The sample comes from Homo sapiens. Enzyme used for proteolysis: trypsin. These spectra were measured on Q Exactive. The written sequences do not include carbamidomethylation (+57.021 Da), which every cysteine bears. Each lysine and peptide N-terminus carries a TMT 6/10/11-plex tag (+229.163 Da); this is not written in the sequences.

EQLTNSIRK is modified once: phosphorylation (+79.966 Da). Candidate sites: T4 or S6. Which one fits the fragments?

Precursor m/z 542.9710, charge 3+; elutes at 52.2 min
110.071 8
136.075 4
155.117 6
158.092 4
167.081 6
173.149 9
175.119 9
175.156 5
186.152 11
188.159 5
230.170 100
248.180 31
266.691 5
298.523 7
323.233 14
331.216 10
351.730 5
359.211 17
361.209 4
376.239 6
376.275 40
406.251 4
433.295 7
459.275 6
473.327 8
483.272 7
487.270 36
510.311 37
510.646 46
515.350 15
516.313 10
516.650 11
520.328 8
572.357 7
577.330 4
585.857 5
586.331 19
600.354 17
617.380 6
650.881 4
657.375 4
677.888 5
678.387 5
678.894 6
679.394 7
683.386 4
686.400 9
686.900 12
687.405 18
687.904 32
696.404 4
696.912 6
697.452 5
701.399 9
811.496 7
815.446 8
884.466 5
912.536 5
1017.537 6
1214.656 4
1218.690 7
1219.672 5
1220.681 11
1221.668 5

Modified at S6: EQLTNS(ph)IRK. Judged by b4 at 701.399 and b5 at 815.446, the fit is to S6 and not to T4.

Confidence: 0.98
Assignments: cleaved tag = 230.17, y2^2 = 266.69, y3^2 = 323.23, a1 = 331.22, b1 = 359.21, y1 = 376.28, a2 = 459.28, b2 = 487.27, p-H3PO4^3 = 510.31, p-H3PO4^3+i = 510.65, y2-NH3 = 515.35, a3 = 572.36, b8-H3PO4^2 = 577.33, y8-H3PO4^2 = 585.86, b3 = 600.35, b4-H2O = 683.39, b4 = 701.40, b5 = 815.45, b6-H3PO4 = 884.47